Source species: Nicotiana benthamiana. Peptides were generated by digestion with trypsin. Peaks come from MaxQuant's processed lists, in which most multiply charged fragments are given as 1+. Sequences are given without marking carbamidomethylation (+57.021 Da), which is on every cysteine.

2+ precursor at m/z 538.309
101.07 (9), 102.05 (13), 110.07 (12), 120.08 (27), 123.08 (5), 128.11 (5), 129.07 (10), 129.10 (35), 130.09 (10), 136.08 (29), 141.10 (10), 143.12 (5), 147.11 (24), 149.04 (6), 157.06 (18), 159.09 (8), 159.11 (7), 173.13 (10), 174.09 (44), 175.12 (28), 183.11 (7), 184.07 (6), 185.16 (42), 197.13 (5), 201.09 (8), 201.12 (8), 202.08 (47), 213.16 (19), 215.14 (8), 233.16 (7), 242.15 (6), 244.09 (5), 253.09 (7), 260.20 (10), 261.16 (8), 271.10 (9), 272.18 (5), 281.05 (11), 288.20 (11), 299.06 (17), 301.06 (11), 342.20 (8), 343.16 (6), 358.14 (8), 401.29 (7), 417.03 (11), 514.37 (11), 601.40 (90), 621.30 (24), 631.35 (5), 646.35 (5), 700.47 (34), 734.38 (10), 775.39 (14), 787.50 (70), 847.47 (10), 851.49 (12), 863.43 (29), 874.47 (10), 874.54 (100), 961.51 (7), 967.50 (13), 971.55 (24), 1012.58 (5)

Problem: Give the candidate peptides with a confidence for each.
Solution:
* NSSSVSLILR - 99%

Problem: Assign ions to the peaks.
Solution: 175.12 (y1), 288.20 (y2), 401.29 (y3), 514.37 (y4), 601.40 (y5), 700.47 (y6), 787.50 (y7), 874.54 (y8), 202.08 (b2), 184.07 (b2-H2O), 271.10 (b3-H2O), 358.14 (b4-H2O), 174.09 (a2), 173.13 (int(SL-CO)), 183.11 (int(SL-H2O)), 201.12 (int(SL))

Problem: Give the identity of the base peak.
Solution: m/z 874.54, ion y8, the last 8 residues (SSVSLILR), charge 1+.

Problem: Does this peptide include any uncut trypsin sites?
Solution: There are none.

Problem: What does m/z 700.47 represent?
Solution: For m/z 700.47, the assignment is y6: the last 6 residues (VSLILR), charge 1+.